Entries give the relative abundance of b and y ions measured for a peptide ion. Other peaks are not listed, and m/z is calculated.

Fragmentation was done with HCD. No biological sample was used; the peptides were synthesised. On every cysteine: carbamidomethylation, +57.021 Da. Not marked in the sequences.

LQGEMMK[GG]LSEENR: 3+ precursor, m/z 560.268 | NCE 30
175.119  5 <y(1)+>
242.150  26 <b(2)+>
289.162  11 <y(2)+>
299.171  3 <b(3)+>
317.643  2 <y(5)++>
374.185  5 <y(6)++>
418.204  15 <y(3)+>
428.214  4 <b(4)+>
495.254  13 <y(7)++>
547.247  22 <y(4)+>
559.254  3 <b(5)+>
560.774  16 <y(8)++>
626.295  15 <y(9)++>
634.279  100 <y(5)+>
690.295  4 <b(6)+>
690.816  5 <y(10)++>
719.327  22 <y(11)++>
747.363  62 <y(6)+>
783.356  4 <y(12)++>
932.433  5 <b(7)+>
989.501  17 <y(7)+>
1120.542  7 <y(8)+>
1251.582  2 <y(9)+>

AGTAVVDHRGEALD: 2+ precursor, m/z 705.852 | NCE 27
134.045  2 <y(1)+>
230.114  16 <b(3)+>
247.129  6 <y(2)+>
301.151  38 <b(4)+>
400.219  38 <b(5)+>
499.287  8 <b(6)+>
506.246  6 <y(9)++>
547.273  34 <b(11)++>
555.781  22 <y(10)++>
582.791  61 <b(12)++>
591.299  30 <y(11)++>
614.314  7 <b(7)+>
639.333  100 <b(13)++>
641.823  26 <y(12)++>
660.331  11 <y(6)+>
670.334  14 <y(13)++>
751.373  5 <b(8)+>
797.390  59 <y(7)+>
907.474  5 <b(9)+>
912.417  55 <y(8)+>
1011.485  92 <y(9)+>
1093.538  5 <b(11)+>
1110.554  34 <y(10)+>
1164.576  4 <b(12)+>
1181.591  7 <y(11)+>

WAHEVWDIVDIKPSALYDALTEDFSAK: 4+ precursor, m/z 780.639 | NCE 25
147.113  3 <y(1)+>
218.150  3 <y(2)+>
305.182  6 <y(3)+>
395.183  2 <b(3)+>
399.187  8 <y(7)++>
452.250  5 <y(4)+>
455.729  9 <y(8)++>
462.704  3 <b(7)++>
491.248  2 <y(9)++>
519.246  13 <b(8)++>
524.225  2 <b(4)+>
567.277  13 <y(5)+>
568.780  12 <b(9)++>
623.294  6 <b(5)+>
626.293  9 <b(10)++>
630.293  4 <y(11)++>
675.347  3 <b(17)+++>
682.835  3 <b(11)++>
696.320  35 <y(6)+>
713.690  13 <b(18)+++>
737.369  9 <b(19)+++>
746.883  4 <b(12)++>
775.063  7 <b(20)+++>
797.368  100 <y(7)+>
808.746  9 <b(21)+++>
838.925  1 <b(14)++>
874.444  15 <b(15)++>
910.452  28 <y(8)+>
924.400  10 <b(7)+>
930.986  34 <b(16)++>
981.489  10 <y(9)+>
992.499  7 <y(18)++>
1012.517  7 <b(17)++>
1037.484  12 <b(8)+>
1042.033  3 <y(19)++>
1070.031  20 <b(18)++>
1096.516  11 <y(10)+>
1105.549  27 <b(19)++>
1136.552  6 <b(9)+>
1162.092  2 <b(20)++>
1251.579  4 <b(10)+>
1259.579  2 <y(11)+>
1364.663  12 <b(11)+>

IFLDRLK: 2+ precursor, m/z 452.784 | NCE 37
147.113  5 <y(1)+>
260.197  4 <y(2)+>
261.160  14 <b(2)+>
322.708  2 <y(5)++>
396.242  4 <y(6)++>
416.298  29 <y(3)+>
531.325  29 <y(4)+>
644.409  100 <y(5)+>
791.477  78 <y(6)+>

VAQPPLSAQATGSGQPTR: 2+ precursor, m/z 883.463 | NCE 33
171.113  3 <b(2)+>
175.119  1 <y(1)+>
299.171  4 <b(3)+>
373.219  4 <y(3)+>
685.855  5 <y(14)++>
702.353  4 <y(7)+>
734.381  100 <y(15)++>
803.401  5 <y(8)+>
874.438  5 <y(9)+>
1002.496  6 <y(10)+>
1073.533  6 <y(11)+>
1160.565  8 <y(12)+>
1273.650  2 <y(13)+>
1370.702  10 <y(14)+>
1467.755  15 <y(15)+>

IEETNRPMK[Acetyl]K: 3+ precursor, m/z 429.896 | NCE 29
147.113  16 <y(1)+>
243.134  14 <b(2)+>
317.218  19 <y(2)+>
408.231  5 <y(6)++>
448.259  2 <y(3)+>
458.755  24 <y(7)++>
523.277  70 <y(8)++>
545.312  14 <y(4)+>
587.798  100 <y(9)++>
701.413  2 <y(5)+>
815.456  8 <y(6)+>
916.503  11 <y(7)+>
1045.546  2 <y(8)+>

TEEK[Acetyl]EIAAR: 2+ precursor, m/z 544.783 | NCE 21
175.119  13 <y(1)+>
231.098  71 <b(2)+>
246.156  20 <y(2)+>
317.193  41 <y(3)+>
360.140  16 <b(3)+>
429.738  54 <y(7)++>
430.277  17 <y(4)+>
494.259  12 <y(8)++>
530.246  19 <b(4)+>
559.320  41 <y(5)+>
659.288  15 <b(5)+>
729.425  33 <y(6)+>
772.372  13 <b(6)+>
843.409  7 <b(7)+>
858.468  100 <y(7)+>
914.447  5 <b(8)+>

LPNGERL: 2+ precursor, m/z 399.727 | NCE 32
132.102  5 <y(1)+>
211.144  5 <b(2)+>
288.203  8 <y(2)+>
334.180  2 <b(6)++>
343.185  56 <y(6)++>
417.246  3 <y(3)+>
474.267  33 <y(4)+>
588.310  100 <y(5)+>
667.352  3 <b(6)+>
685.363  52 <y(6)+>

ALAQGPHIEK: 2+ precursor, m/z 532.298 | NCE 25
147.113  15 <y(1)+>
185.128  68 <b(2)+>
256.166  23 <b(3)+>
276.155  15 <y(2)+>
384.224  9 <b(4)+>
389.239  11 <y(3)+>
404.719  11 <y(7)++>
440.238  99 <y(8)++>
441.246  5 <b(5)+>
459.246  2 <b(9)++>
496.780  28 <y(9)++>
526.298  2 <y(4)+>
623.351  20 <y(5)+>
675.357  8 <b(7)+>
680.373  72 <y(6)+>
788.441  14 <b(8)+>
808.431  33 <y(7)+>
879.468  100 <y(8)+>
917.484  16 <b(9)+>

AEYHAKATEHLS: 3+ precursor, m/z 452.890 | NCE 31
106.050  22 <y(1)+>
110.071  44 <immonium H>
201.087  50 <b(2)+>
219.134  22 <y(2)+>
356.193  12 <y(3)+>
386.193  9 <b(7)++>
428.730  9 <y(8)++>
497.259  38 <y(9)++>
501.209  15 <b(4)+>
569.767  100 <b(10)++>
572.246  6 <b(5)+>
578.791  91 <y(10)++>
586.283  12 <y(5)+>
643.312  45 <y(11)++>
657.320  18 <y(6)+>
700.341  8 <b(6)+>
785.415  17 <y(7)+>
856.452  27 <y(8)+>

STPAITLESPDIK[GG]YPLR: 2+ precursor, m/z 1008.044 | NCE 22
175.119  7 <y(1)+>
357.177  22 <b(4)+>
385.256  22 <y(3)+>
470.261  16 <b(5)+>
548.319  18 <y(4)+>
571.309  8 <b(6)+>
684.393  10 <b(7)+>
773.417  11 <y(12)++>
790.457  9 <y(5)+>
813.435  17 <b(8)+>
900.467  23 <b(9)+>
914.004  100 <y(15)++>
1115.621  72 <y(8)+>
1202.653  70 <y(9)+>
1225.631  8 <b(12)+>
1331.695  51 <y(10)+>
1444.779  18 <y(11)+>
1545.827  33 <y(12)+>

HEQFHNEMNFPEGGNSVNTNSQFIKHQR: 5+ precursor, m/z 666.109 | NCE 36
175.119  28 <y(1)+>
198.087  5 <b(3)++>
227.103  28 <b(5)+++>
267.109  19 <b(2)+>
303.178  25 <y(2)+>
340.151  10 <b(5)++>
395.167  7 <b(3)+>
397.172  22 <b(6)++>
440.236  52 <y(3)+>
461.694  74 <b(7)++>
478.775  2 <y(7)++>
522.291  8 <y(8)++>
527.214  31 <b(8)++>
542.236  20 <b(4)+>
568.331  46 <y(4)+>
579.312  11 <y(9)++>
584.235  100 <b(9)++>
629.836  17 <y(10)++>
657.770  43 <b(10)++>
679.295  14 <b(5)+>
681.415  22 <y(5)+>
686.858  42 <y(11)++>
690.290  2 <b(18)+++>
706.296  8 <b(11)++>
736.392  12 <y(12)++>
770.817  3 <b(12)++>
779.908  8 <y(13)++>
793.338  7 <b(6)+>
828.484  28 <y(6)+>
836.929  4 <y(14)++>
865.440  4 <y(15)++>
893.951  6 <y(16)++>
922.380  7 <b(7)+>
956.542  12 <y(7)+>
958.472  4 <y(17)++>
1043.574  19 <y(8)+>
1053.421  6 <b(8)+>
1157.617  15 <y(9)+>
1167.464  13 <b(9)+>
1258.665  5 <y(10)+>
1314.532  11 <b(10)+>
1372.708  10 <y(11)+>